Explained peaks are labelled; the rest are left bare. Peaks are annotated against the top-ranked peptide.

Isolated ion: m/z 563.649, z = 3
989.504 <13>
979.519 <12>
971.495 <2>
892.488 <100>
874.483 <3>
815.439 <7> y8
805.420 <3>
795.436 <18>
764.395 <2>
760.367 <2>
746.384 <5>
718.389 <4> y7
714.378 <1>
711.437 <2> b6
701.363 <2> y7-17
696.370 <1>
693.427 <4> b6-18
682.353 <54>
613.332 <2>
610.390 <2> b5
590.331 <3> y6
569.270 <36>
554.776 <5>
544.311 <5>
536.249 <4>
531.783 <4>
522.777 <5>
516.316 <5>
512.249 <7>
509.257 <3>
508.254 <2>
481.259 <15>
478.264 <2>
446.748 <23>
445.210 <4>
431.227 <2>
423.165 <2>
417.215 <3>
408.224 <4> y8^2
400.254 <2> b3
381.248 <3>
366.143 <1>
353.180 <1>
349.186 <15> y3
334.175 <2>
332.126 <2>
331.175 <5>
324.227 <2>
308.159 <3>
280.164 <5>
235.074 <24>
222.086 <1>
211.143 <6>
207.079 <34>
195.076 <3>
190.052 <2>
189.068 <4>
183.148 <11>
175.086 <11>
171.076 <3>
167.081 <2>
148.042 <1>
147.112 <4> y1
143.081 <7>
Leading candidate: K(cam)LTPITYPQGLAMAK (confidence 0.30); (cam)-KLTPITYPQGLAMAK (confidence 0.10)
Same sequence; the site is what is uncertain.
Measured neutral mass: 1687.925 Da

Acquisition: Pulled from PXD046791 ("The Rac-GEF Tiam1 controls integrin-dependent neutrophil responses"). The specimen is from Mus musculus. Experimental condition: material: neutrophils; treatment: fMLP; bait GST-Rac1-G15A; extract: GST-Rac1-G15A pull-down, high-pH reversed-phase fractions. The proteins underwent trypsin digestion. The spectra come from Orbitrap Fusion Lumos, and fragmentation was by HCD.